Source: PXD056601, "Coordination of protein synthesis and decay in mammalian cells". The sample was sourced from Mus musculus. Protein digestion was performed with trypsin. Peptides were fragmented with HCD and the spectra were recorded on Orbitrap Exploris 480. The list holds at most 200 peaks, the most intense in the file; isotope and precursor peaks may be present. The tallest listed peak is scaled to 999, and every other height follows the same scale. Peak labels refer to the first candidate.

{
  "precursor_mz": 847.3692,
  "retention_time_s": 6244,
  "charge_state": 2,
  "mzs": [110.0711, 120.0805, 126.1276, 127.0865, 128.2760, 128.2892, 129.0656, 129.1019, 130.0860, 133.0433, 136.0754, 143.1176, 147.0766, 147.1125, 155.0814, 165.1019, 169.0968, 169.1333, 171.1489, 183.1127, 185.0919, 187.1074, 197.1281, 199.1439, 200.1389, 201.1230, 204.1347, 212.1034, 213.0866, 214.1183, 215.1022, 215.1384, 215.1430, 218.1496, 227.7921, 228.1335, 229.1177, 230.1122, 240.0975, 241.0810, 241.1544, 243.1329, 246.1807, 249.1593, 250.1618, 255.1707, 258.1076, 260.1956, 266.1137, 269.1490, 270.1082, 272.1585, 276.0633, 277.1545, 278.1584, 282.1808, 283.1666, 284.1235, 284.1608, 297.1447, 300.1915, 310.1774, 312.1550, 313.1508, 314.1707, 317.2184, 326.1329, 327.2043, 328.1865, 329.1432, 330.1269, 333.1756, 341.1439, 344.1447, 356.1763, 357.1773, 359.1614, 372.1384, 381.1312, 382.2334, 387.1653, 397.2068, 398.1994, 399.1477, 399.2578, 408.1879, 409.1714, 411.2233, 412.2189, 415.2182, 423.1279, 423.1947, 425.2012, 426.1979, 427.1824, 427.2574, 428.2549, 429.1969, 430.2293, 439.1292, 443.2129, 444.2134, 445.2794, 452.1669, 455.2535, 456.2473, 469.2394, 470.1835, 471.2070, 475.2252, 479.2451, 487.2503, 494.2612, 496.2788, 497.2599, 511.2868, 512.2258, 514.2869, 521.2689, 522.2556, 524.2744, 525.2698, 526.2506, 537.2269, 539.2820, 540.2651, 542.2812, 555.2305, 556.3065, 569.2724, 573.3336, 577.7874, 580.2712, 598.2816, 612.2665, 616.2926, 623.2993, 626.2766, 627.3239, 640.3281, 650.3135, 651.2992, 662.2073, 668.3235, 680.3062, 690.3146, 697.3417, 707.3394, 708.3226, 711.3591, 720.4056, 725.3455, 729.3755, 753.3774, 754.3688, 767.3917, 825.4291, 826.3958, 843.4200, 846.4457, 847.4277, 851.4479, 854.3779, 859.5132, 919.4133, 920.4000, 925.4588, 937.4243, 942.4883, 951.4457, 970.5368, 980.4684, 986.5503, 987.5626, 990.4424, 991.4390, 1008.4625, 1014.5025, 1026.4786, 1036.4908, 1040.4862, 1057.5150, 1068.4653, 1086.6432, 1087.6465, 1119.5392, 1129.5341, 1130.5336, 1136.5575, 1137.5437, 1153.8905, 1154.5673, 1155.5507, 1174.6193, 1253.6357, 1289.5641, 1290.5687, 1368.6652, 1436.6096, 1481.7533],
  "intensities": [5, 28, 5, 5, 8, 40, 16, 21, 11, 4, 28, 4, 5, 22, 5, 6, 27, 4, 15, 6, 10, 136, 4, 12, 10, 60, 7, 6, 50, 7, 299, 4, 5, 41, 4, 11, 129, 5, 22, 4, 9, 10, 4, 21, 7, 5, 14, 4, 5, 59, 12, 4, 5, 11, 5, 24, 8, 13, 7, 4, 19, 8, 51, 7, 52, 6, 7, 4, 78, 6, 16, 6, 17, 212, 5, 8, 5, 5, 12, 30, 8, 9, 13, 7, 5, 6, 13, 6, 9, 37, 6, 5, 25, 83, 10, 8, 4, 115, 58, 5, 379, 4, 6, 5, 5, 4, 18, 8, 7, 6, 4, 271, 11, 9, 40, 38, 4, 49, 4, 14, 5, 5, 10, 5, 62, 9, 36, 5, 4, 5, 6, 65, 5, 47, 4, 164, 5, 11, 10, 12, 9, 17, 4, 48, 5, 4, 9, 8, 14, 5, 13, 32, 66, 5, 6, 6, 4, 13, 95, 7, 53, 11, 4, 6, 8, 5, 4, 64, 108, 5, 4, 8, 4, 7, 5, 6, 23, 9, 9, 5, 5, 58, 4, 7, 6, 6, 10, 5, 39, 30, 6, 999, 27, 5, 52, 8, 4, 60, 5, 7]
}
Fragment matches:
147.1125,y(1)
246.1807,y(2)
317.2184,y(3)
445.2794,y(4)
573.3336,y(5)
720.4056,y(6)
851.4479,y(7)
1014.5025,y(8)
1129.5341,y(9)
1289.5641,y(10)
1436.6096,y(11)
258.1076,b(2)
129.1019,y(1)-H2O
130.0860,y(1)-NH3
300.1915,y(3)-NH3
428.2549,y(4)-NH3
556.3065,y(5)-NH3
240.0975,b(2)-H2O
241.0810,b(2)-NH3
387.1653,b(3)-H2O
230.1122,a(2)
120.0805,Imm-F
133.0433,Imm-C(cam)
136.0754,Imm-Y
1130.5336,y(9) isotope
1290.5687,y(10) isotope
Candidates:
1. EQFC(cam)DYMFQQAVK - 85%
Modifications: carbamidomethylation on C4
Molecular formula: C75H108N18O23S2
Mass error: -2.2 ppm
Cleavages seen: 11 of 12
Source protein: Protein pelota homolog (Pelo, Q80X73)
Protein positions: 215-227
Organism: Mus musculus
Observed mass: 1692.724 Da